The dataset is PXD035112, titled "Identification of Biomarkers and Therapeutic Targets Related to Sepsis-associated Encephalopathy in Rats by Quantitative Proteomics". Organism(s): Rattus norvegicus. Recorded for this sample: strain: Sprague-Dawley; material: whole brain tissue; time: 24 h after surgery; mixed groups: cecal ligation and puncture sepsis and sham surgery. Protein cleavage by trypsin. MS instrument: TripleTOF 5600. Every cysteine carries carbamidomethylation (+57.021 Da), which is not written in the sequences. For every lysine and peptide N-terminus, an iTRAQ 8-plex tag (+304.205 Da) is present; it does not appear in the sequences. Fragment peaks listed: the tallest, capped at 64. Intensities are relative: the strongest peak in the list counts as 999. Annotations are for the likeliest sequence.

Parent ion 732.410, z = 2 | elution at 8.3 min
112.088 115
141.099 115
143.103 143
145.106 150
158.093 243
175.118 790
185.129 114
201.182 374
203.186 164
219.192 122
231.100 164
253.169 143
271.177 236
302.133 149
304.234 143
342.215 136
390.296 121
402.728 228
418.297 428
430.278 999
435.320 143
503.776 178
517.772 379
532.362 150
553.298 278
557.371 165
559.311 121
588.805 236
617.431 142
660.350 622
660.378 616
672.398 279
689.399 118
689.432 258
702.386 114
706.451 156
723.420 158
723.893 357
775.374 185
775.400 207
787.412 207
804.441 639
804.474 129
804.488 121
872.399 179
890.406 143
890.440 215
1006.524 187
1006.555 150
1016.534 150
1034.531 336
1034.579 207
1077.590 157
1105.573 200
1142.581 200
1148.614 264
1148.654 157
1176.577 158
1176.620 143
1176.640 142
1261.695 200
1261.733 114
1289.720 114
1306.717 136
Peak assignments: y1 (175.12), y4 (430.28), y5 (559.31), y6 (660.38), y7 (775.40), y8 (890.41), b1 (418.30), b3 (689.43), b4 (804.44), b6 (1034.53), b6++ (517.77), b7 (1105.57), b7++ (553.30), b8 (1176.62), b8++ (588.81), b9 (1289.72), y1-NH3 (158.09), y2-NH3 (271.18), y3-NH3 (342.22), y8-H2O (872.40), b2-NH3 (557.37), b3-NH3 (672.40), b4-NH3 (787.41), b6-H2O (1016.53), a1 (390.30), a7 (1077.59), a8 (1148.61), prec-NH3++ (723.89), int AI (185.13), int TE (231.10), int TEA (302.13), immonium R-NH3 (112.09)
Candidate peptides:
1) LRDDTEAAIR (confidence 0.99)
PTMs: only the fixed ones | Formula: C54[13C]7H106N19[15N]O21 | Calculated mass: 1462.8047 Da | Share of listed intensity explained: 61% | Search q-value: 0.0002 | From protein: Neurofilament medium polypeptide (Nefm, P12839) | Residues: 194-203 | Residues whose order the peaks leave open: none